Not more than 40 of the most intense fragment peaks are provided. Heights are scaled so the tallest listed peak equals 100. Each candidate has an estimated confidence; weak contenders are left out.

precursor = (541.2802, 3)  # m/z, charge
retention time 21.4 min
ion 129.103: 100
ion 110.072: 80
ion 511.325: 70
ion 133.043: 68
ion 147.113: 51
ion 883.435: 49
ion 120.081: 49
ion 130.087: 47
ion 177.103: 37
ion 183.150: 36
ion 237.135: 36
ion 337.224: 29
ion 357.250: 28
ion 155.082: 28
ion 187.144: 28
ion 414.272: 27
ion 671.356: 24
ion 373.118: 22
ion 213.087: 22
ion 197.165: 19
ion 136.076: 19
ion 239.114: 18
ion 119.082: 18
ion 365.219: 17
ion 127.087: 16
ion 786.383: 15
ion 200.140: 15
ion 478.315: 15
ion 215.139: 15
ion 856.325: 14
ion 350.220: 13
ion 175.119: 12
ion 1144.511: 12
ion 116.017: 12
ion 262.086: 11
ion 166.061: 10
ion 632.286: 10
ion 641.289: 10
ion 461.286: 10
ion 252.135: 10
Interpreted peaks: immonium H at 110.072, int. PG-CO at 127.087, y1-H2O at 129.103, y1-NH3 at 130.087, immonium C(cam) at 133.043, y1 at 147.113, int. PG at 155.082, int. PD at 213.087, int. VH at 237.135, int. HT at 239.114, int. PGP at 252.135, int. TC[Carbamidomethyl] at 262.086, int. IVH at 350.220, y3 at 357.250, int. PGPI at 365.219, int. C[Carbamidomethyl]PD at 373.118, y4 at 414.272, b4-NH3 at 461.286, b4 at 478.315, y5 at 511.325, y11-H2O^2 at 632.286, y11^2 at 641.289, y6 at 671.356, y7 at 786.383, y8 at 883.435, y10 at 1144.511
Best hit: KIVHTC[Carbamidomethyl]PDC[Carbamidomethyl]PGPIK [very high]
Modifications: carbamidomethylation on C6 and carbamidomethylation on C9
Molecular formula: C70H116N20O20S2
Precursor error: +4.4 ppm
Intensity explained: 72%
Backbone bonds with an ion: 9 of 13
Protein: Fetuin B (FETUB, F6RRV1)
Residues the ladder does not order: K1-V3, T5-C6, P12-I13

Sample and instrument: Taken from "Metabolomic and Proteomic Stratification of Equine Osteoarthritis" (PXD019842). Sample source (organism): Equus caballus. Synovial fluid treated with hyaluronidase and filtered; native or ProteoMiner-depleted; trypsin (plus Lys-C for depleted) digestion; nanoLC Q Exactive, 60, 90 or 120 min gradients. Sample conditions: material: synovial fluid; extract: native (no depletion). Digestion: trypsin. The instrument was Q Exactive.